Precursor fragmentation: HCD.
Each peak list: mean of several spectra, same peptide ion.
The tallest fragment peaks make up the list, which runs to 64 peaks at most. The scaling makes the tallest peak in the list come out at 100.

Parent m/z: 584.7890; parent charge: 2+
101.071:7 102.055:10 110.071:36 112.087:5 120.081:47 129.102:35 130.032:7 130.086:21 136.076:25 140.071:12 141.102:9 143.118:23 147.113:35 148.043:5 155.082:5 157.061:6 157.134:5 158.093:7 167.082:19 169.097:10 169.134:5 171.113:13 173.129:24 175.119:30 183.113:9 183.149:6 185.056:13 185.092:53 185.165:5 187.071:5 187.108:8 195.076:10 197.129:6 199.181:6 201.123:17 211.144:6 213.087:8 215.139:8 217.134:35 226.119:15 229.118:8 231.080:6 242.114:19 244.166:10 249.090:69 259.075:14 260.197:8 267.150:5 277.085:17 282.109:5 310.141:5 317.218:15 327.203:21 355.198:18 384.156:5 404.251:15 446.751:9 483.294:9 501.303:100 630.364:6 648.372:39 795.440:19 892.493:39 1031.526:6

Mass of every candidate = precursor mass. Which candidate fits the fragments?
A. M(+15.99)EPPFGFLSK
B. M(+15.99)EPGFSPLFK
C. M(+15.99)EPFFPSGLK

C
Number of matched b and y ions: 5 for A, 5 for B and 10 for C.

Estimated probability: 0.99
What each peak is: 102.055 E immonium; 120.081 F immonium; 129.102 y1-H2O; 130.086 y1-NH3; 143.118 GL-CO internal; 147.113 y1; 167.082 PS-H2O internal; 171.113 GL internal; 185.092 PS internal; 213.087 b2-CH4SO; 242.114 PSG internal; 249.090 a2; 259.075 b2-H2O; 260.197 y2; 277.085 b2; 310.141 b3-CH4SO; 317.218 y3; 355.198 PSGL internal; 404.251 y4; 446.751 y8^2; 483.294 y5-H2O; 501.303 y5; 630.364 y6-H2O; 648.372 y6; 795.440 y7; 892.493 y8